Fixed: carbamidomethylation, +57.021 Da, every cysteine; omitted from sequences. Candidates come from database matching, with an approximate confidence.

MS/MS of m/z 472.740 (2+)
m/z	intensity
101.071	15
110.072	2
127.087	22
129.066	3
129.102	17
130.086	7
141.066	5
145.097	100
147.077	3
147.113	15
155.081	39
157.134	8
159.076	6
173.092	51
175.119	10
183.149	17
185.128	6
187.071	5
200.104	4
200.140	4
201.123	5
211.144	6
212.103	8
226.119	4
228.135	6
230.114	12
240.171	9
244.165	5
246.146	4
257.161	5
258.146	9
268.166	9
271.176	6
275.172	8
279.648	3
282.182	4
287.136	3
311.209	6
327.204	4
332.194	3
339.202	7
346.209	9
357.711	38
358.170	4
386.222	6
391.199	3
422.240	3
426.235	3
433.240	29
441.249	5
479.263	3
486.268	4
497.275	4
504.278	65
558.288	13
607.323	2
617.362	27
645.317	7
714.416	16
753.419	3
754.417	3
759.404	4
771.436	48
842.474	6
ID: ADLSPENAK, highly likely
Mods: none
Elemental formula: C39H65N11O16
Theoretical neutral mass: 943.4611 Da
Intensity explained: 11%
Bond coverage: 5 of 8
Protein match: E3 ubiquitin-protein ligase RNF213 (RNF213, Q63HN8)
Order not shown by the fragments: A1-D2, P5-E6, N7-A8
Peak assignments:
101.071	15	?
110.072	2	?
127.087	22	?
129.066	3	?
129.102	17	y1-H2O
130.086	7	y1-NH3
141.066	5	?
145.097	100	?
147.077	3	?
147.113	15	y1
155.081	39	?
157.134	8	?
159.076	6	a2
173.092	51	?
175.119	10	?
183.149	17	?
185.128	6	?
187.071	5	b2
200.104	4	?
200.140	4	y2-H2O
201.123	5	y2-NH3
211.144	6	?
212.103	8	?
226.119	4	?
228.135	6	?
230.114	12	?
240.171	9	?
244.165	5	?
246.146	4	?
257.161	5	?
258.146	9	?
268.166	9	?
271.176	6	?
275.172	8	?
279.648	3	y5++
282.182	4	?
287.136	3	?
311.209	6	?
327.204	4	?
332.194	3	y3
339.202	7	?
346.209	9	?
357.711	38	?
358.170	4	?
386.222	6	?
391.199	3	?
422.240	3	?
426.235	3	?
433.240	29	?
441.249	5	?
479.263	3	?
486.268	4	?
497.275	4	?
504.278	65	?
558.288	13	y5
607.323	2	?
617.362	27	?
645.317	7	y6
714.416	16	?
753.419	3	?
754.417	3	?
759.404	4	?
771.436	48	?
842.474	6	?

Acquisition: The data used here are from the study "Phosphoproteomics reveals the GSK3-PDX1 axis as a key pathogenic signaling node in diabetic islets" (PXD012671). Species in the dataset: Homo sapiens and Mus musculus. Experimental condition: material: pancreatic islets. Digest: trypsin. Instrument: Q Exactive; fragmentation: HCD.